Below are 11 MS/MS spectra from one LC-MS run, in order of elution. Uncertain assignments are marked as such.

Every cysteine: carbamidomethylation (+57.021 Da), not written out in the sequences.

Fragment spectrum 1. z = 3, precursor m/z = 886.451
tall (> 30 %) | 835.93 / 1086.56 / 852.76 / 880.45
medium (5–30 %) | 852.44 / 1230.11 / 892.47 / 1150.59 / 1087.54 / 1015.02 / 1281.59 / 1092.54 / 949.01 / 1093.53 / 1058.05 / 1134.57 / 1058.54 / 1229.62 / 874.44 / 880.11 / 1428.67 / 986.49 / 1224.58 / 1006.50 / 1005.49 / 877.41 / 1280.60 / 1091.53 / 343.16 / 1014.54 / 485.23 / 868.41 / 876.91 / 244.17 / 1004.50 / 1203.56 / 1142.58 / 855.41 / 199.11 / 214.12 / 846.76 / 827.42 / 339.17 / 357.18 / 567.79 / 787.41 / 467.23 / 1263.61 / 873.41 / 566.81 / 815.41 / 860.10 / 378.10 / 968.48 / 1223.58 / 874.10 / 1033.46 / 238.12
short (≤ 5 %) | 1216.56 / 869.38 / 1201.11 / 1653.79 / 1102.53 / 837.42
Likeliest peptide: TPGTQGSMLLPGTGPEYIERPEVAR isolated at M+1
Estimated confidence: strong
Fragment matches: 566.81 -> y(9)^2; 787.41 -> y(14)^2; 835.93 -> y(15)^2; 892.47 -> y(16)^2; 949.01 -> y(17)^2; 1014.54 -> y(18)^2; 1058.05 -> y(19)^2; 1086.56 -> y(20)^2; 1150.59 -> y(21)^2; 1201.11 -> y(22)^2; 1229.62 -> y(23)^2; 852.44 -> y(24)^3; 199.11 -> b(2); 357.18 -> b(4); 485.23 -> b(5); 873.41 -> b(9); 986.49 -> b(10); 827.42 -> y(15)-NH3^2; 238.12 -> b(3)-H2O; 339.17 -> b(4)-H2O; 467.23 -> b(5)-H2O; 855.41 -> b(9)-H2O; 968.48 -> b(10)-H2O; 880.11 -> prec-H2O^3; 880.45 -> prec-NH3^3

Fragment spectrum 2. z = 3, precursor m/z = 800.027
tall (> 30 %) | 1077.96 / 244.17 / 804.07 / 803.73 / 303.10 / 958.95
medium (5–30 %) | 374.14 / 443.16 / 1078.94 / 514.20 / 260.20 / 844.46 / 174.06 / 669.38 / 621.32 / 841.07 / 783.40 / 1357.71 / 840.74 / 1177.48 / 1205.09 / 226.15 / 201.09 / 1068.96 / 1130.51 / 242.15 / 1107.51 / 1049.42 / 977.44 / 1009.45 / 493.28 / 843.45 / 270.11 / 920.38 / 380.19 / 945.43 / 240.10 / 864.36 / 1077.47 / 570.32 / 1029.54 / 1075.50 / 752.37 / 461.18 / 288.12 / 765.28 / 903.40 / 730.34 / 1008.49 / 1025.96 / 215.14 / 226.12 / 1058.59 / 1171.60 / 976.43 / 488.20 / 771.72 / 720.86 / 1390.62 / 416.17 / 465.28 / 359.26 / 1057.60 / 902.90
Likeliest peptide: SREDMTEAEQIVYDHFSDPK isolated at M+1
Estimated confidence: strong
Fragment matches: 244.17 -> y(2); 1107.51 -> y(9); 488.20 -> b(4); 920.38 -> b(8); 1049.42 -> b(9); 1177.48 -> b(10); 902.90 -> b(15)^2; 976.43 -> b(16)^2; 1077.47 -> b(18)^2; 226.15 -> y(2)-H2O; 416.17 -> b(7)-H2O^2; 1068.96 -> b(18)-NH3^2; 903.40 -> b(15)^2 13C

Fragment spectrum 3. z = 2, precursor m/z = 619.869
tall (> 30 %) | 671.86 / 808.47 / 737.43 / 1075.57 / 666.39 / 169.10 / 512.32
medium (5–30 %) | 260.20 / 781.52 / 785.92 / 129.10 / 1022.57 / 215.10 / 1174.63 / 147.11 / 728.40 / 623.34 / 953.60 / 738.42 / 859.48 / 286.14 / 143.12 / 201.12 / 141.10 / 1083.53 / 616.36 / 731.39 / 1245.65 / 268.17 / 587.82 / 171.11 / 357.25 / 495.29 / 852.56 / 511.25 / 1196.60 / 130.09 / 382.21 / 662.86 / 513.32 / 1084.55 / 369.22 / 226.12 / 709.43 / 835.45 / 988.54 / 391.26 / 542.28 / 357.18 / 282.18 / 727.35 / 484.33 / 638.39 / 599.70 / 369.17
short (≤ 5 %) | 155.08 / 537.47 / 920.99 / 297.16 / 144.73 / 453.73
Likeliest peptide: GDITAPLITPLK
Estimated confidence: strong
Fragment matches: 147.11 -> y(1); 260.20 -> y(2); 357.25 -> y(3); 781.52 -> y(7); 391.26 -> y(7)^2; 852.56 -> y(8); 953.60 -> y(9); 286.14 -> b(3); 129.10 -> y(1)-H2O; 130.09 -> y(1)-NH3

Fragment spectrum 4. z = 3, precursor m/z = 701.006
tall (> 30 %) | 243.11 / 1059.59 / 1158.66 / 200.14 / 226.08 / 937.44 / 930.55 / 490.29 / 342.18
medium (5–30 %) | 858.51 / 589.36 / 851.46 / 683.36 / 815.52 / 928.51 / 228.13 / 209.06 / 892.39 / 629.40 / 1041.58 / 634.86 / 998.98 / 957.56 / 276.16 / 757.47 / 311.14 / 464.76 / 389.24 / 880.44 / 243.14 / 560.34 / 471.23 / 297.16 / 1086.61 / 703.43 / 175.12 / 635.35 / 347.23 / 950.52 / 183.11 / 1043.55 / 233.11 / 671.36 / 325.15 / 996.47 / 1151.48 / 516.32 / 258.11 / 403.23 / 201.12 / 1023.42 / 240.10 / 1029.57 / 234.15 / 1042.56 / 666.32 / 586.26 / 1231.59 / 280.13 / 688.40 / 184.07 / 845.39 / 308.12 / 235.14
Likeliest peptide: NINADEAAAMGAVYQAAALSK, carrying a sodium ion in place of a proton (+21.982 Da) at an undetermined site
Estimated confidence: strong
Fragment matches: 234.15 -> y(2); 347.23 -> y(3); 560.34 -> y(6); 688.40 -> y(7); 851.46 -> y(8); 950.52 -> y(9); 937.44 -> y(19)^2; 228.13 -> b(2); 342.18 -> b(3); 892.39 -> b(9); 1023.42 -> b(10); 1151.48 -> b(12); 201.12 -> y(4)-NH3^2; 671.36 -> y(7)-NH3; 325.15 -> b(3)-NH3; 200.14 -> a(2)

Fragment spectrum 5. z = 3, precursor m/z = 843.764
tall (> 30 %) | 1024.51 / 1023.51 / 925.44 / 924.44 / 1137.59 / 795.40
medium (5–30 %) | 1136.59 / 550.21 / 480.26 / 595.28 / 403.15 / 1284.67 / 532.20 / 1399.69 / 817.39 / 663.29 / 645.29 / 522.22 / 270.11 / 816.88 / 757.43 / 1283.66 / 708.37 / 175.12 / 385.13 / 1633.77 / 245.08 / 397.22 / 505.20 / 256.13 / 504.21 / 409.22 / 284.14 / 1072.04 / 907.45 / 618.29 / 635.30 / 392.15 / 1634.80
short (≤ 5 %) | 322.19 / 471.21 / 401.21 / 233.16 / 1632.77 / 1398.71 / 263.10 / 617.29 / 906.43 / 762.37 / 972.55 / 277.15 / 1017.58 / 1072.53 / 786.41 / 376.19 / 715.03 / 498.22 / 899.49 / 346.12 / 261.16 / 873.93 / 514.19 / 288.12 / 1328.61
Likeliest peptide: VSSLPWLLPYWN[Deamidated]DVEEAKPER
Estimated confidence: very weak
Fragment matches: 175.12 -> y(1); 401.21 -> y(3); 1072.53 -> y(9); 1633.77 -> y(13); 817.39 -> y(13)^2; 873.93 -> y(14)^2; 1023.51 -> y(16)^2; 1072.04 -> y(17)^2; 256.13 -> b(3)-H2O

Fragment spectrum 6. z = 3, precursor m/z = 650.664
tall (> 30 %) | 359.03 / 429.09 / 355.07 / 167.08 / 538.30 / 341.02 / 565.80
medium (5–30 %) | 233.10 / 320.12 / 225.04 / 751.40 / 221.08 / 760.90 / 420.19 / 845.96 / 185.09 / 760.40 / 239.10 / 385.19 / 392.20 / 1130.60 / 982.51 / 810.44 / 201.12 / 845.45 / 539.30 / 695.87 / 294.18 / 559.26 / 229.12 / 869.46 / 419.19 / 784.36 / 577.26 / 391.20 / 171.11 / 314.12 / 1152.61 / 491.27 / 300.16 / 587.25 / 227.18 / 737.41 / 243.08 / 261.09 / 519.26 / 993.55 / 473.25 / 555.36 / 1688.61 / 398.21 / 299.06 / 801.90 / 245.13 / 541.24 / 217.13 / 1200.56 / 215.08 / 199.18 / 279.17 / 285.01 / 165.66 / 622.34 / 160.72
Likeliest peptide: EMAVEFLHELNVPFFK
Estimated confidence: very strong
Fragment matches: 294.18 -> y(2); 538.30 -> y(4); 751.40 -> y(6); 993.55 -> y(8); 1130.60 -> y(9); 565.80 -> y(9)^2; 622.34 -> y(10)^2; 695.87 -> y(11)^2; 760.40 -> y(12)^2; 845.45 -> y(14)^2; 261.09 -> b(2); 243.08 -> b(2)-H2O; 314.12 -> b(3)-H2O; 233.10 -> a(2); 300.16 -> AVE internal; 392.20 -> PFF internal; 760.90 -> y(12)^2 13C; 845.96 -> y(14)^2 13C

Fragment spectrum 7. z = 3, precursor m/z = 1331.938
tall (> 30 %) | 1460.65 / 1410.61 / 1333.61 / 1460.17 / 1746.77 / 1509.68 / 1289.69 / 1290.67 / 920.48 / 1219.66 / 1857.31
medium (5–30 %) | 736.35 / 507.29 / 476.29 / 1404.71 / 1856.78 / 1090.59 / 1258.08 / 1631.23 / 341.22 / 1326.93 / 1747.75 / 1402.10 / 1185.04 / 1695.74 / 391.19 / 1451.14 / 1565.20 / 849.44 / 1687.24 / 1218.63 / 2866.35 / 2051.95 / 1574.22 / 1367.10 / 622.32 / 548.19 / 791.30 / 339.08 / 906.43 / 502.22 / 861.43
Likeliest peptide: ILGYTEDQVVSCDFNSDSHSSTFDAGAGIALNDNFVK
Estimated confidence: strong
Fragment matches: 507.29 -> y(4); 622.32 -> y(5); 736.35 -> y(6); 849.44 -> y(7); 920.48 -> y(8); 1090.59 -> y(10); 1218.63 -> y(12); 1289.69 -> y(13); 1404.71 -> y(14); 861.43 -> y(17)-H2O^2

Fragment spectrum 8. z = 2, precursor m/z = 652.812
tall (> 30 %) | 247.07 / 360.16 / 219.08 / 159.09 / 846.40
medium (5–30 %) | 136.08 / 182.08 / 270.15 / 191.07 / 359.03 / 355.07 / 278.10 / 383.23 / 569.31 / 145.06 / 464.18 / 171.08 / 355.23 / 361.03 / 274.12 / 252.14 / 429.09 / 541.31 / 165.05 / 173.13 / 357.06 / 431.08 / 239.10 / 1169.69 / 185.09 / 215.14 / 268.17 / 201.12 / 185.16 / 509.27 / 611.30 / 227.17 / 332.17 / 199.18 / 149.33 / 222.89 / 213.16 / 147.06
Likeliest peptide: DMLVPTALWSGD
Estimated confidence: very strong
Fragment matches: 191.07 -> y(2); 278.10 -> y(3); 464.18 -> y(4); 846.40 -> y(8); 247.07 -> b(2); 360.16 -> b(3); 219.08 -> a(2); 332.17 -> a(3); 145.06 -> SG internal; 252.14 -> PTA-H2O internal; 270.15 -> PTA internal; 274.12 -> WS internal; 383.23 -> PTAL internal; 569.31 -> PTALW internal; 159.09 -> Imm-W

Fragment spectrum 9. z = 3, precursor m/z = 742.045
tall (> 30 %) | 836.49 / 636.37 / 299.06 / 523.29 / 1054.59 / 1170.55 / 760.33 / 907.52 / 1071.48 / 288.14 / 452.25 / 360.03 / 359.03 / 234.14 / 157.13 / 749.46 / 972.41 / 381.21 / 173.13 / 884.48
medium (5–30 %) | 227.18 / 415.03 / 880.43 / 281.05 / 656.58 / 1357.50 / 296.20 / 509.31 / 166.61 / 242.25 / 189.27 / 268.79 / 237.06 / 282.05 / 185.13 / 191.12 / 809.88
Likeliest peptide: AIDACQTPDVVFASILAAFSK
Estimated confidence: very strong
Fragment matches: 234.14 -> y(2); 381.21 -> y(3); 452.25 -> y(4); 523.29 -> y(5); 636.37 -> y(6); 749.46 -> y(7); 836.49 -> y(8); 907.52 -> y(9); 1054.59 -> y(10); 185.13 -> b(2); 760.33 -> b(7); 972.41 -> b(9); 1071.48 -> b(10); 1170.55 -> b(11); 157.13 -> a(2); 227.18 -> IL internal

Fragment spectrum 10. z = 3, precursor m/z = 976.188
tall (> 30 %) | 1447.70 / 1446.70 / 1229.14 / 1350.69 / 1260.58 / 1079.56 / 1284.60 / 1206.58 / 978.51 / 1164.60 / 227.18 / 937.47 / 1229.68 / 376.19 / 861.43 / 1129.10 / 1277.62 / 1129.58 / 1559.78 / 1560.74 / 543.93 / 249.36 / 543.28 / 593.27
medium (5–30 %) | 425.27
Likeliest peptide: LLSGVEAVN[Deamidated]SIVALLSVDFHALEQDASK
Estimated confidence: moderate
Fragment matches: 861.43 -> y(8); 1260.58 -> y(11); 1446.70 -> y(13); 1559.78 -> y(14); 978.51 -> y(18)^2; 1079.56 -> y(20)^2; 1129.10 -> y(21)^2; 1164.60 -> y(22)^2; 1229.14 -> y(23)^2; 1350.69 -> y(26)^2; 227.18 -> b(2); 1447.70 -> y(13) 13C

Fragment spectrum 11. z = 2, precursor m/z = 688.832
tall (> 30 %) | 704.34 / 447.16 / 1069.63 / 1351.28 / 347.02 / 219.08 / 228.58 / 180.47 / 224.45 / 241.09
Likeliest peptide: DMEALLPLMNMV
Estimated confidence: weak
Fragment matches: 704.34 -> y(6); 447.16 -> b(4); 219.08 -> a(2)

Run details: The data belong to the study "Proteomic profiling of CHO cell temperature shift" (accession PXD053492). Organism of origin: Cricetulus griseus. Sample details: strain: CHO-K1 (monoclonal antibody producing); material: cells; medium: SFM-II; treatment: 37 °C (no shift). enzyme=trypsin. Setup: Orbitrap Eclipse, HCD.